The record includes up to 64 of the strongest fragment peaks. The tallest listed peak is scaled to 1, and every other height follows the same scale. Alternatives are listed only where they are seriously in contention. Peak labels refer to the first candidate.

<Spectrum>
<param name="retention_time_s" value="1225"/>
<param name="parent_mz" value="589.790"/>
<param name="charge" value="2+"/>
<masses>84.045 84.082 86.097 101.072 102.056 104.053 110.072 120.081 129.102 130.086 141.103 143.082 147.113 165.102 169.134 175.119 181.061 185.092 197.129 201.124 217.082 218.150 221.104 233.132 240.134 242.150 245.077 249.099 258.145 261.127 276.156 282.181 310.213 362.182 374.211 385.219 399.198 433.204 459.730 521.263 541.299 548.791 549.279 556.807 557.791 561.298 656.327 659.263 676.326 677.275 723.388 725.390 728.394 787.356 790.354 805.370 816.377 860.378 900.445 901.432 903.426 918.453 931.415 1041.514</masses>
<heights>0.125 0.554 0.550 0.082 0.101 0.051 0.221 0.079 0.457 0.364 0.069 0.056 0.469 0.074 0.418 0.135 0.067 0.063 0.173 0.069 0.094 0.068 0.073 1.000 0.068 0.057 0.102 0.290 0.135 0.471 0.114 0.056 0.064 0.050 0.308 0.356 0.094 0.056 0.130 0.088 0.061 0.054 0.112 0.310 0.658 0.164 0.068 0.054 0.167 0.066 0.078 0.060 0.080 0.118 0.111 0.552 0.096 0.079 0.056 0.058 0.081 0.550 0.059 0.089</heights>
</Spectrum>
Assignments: a2+ at 233.132, parent-CH4SO++ at 557.791, imm(K-NH3) at 84.082, y6+ at 805.370, y7+ at 918.453, imm(L/I) at 86.097, b2+ at 261.127, y1+ at 147.113, y1-H2O+ at 129.102, y1-NH3+ at 130.086, b3+ at 374.211, b2-CH4SO+ at 197.129, y5+ at 676.326, y4+ at 561.298, y2-H2O+ at 258.145, y7++ at 459.730, imm(E-H2O) at 84.045, y6-H2O+ at 787.356, y2+ at 276.156, int. ED at 245.077, imm(E) at 102.056, int. ED-CO at 217.082, b7+ at 903.426, b3-CH4SO+ at 310.213, y7-NH3+ at 901.432, y7-H2O+ at 900.445, imm(M) at 104.053
Proposed peptides:
* M[+15.9949]LIEDREEK (confidence 0.99)
Modifications: oxidation on M1
Elemental formula: C48H83N13O19S
Calculated mass: 1177.5649 Da
Matched intensity: 66%
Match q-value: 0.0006
Source protein: Inter-alpha-trypsin inhibitor heavy chain H3 (ITIH3, A0A671VC43)
Residues: 386-394
Organism: Sparus aurata
Precursor neutral mass: 1177.565 Da
Order not shown by the fragments: M1-L2, R6-E7

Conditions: Sample from Sparus aurata. Digest: trypsin. Tandem mass spectra were obtained on Q Exactive.